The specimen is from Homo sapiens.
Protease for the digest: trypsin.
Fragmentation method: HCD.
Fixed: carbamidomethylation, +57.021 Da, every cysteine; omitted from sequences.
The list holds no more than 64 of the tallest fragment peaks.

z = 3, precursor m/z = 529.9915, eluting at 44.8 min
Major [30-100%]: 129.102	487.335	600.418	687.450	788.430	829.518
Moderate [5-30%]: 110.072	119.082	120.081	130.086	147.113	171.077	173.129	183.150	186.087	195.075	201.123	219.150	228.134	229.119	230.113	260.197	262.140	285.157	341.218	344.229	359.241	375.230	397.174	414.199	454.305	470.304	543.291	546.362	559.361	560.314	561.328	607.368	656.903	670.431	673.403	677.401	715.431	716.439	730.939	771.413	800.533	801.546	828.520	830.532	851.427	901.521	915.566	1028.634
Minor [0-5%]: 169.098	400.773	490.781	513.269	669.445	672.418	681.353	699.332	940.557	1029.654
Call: KFVGQLDISIARLK (0.99)
Elemental formula: C73H126N20O19
Mass error: +1.2 ppm
Cleavages seen: 10 of 13
Taxon: Homo sapiens
Neutral mass: 1586.953 Da
Peak assignments: 147.113 -> y1, 260.197 -> y2, 487.335 -> y4, 600.418 -> y5, 687.450 -> y6, 344.229 -> y6^2, 800.533 -> y7, 400.773 -> y7^2, 915.566 -> y8, 607.368 -> y11^2, 656.903 -> y12^2, 560.314 -> b5, 673.403 -> b6, 788.430 -> b7, 901.521 -> b8, 129.102 -> y1-H2O, 130.086 -> y1-NH3, 470.304 -> y4-NH3, 669.445 -> y6-H2O, 670.431 -> y6-NH3, 543.291 -> b5-NH3, 771.413 -> b7-NH3, 173.129 -> internal IS-CO, 186.087 -> internal GQ, 201.123 -> internal IS, 229.119 -> internal LD, 285.157 -> internal VGQ, 414.199 -> internal GQLD, 120.081 -> imm F